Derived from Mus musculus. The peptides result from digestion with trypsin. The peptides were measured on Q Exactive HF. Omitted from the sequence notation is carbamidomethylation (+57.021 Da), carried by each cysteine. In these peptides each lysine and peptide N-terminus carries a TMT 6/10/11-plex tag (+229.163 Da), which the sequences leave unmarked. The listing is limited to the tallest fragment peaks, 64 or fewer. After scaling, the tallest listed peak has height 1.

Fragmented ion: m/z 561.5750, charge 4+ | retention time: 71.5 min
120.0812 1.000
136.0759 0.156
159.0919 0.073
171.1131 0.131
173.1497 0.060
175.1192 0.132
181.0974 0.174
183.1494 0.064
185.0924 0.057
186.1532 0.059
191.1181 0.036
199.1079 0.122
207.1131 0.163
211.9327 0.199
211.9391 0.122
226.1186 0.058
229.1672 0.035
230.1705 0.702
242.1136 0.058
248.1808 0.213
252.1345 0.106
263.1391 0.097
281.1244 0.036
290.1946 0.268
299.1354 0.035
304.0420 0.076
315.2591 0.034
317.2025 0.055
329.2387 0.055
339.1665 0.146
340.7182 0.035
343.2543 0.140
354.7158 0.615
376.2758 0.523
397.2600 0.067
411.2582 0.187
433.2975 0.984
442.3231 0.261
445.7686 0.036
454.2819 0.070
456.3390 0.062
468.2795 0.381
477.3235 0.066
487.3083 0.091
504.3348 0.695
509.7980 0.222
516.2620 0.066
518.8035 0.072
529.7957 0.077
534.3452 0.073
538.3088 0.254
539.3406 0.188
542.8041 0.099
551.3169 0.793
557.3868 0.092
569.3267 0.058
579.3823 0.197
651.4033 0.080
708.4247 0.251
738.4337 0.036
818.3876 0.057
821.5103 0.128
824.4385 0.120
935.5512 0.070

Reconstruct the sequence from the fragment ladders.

The precursor is at m/z 561.5750, its charge is 4+, and its neutral mass is 2242.271 Da.

y-ion ladder, read starting at the C-terminus, from H2O plus a proton (19.018):
y1 376.2758: +357.2580 = K(+229.16)
y2 433.2975: +57.0217 = G
y3 504.3348: +71.0373 = A
y4 651.4033: +147.0685 = F
y5 738.4337: +87.0304 = S
Subtracting the last y ion from MH+: 1504.84 = unidentified residues

The b-ion series, read from the N-terminus, with a start of 1.007 (one proton):
b1 343.2543: +342.2470 = L/I with the terminal +229.16
b2 442.3231: +99.0688 = V
b3 579.3823: +137.0592 = H
b4 708.4247: +129.0424 = E
b5 821.5103: +113.0856 = L/I
b6 935.5512: +114.0409 = N

Between the cleavages of b 935.5512 and y 738.4337, by the precursor mass: 570.30 = unidentified residues

Combined: LVHELN<gap 570.30>SFAGK. These steps give only the mass of each gap. L = Leu or Ile.

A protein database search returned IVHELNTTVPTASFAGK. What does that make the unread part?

Gap 570.30 -> TTVPTA (570.301)
Whole peptide: calculated 2242.273 Da, measured 2242.271.

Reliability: 99%
Peak annotations: Imm-F 120.0812 | internal PT-CO 171.1131 | internal PT-H2O 181.0974 | internal PT 199.1079 | tag ion 230.1705 | b3++ 290.1946 | a1 315.2591 | b1 343.2543 | b4++ 354.7158 | y1 376.2758 | b5++ 411.2582 | y2 433.2975 | b2 442.3231 | b6++ 468.2795 | y3-NH3 487.3083 | y3 504.3348 | b7-H2O++ 509.7980 | b7++ 518.8035 | b8++ 569.3267 | b3 579.3823 | y4 651.4033 | b4 708.4247 | y5 738.4337 | b5 821.5103 | y14-NH3++ 824.4385 | b6 935.5512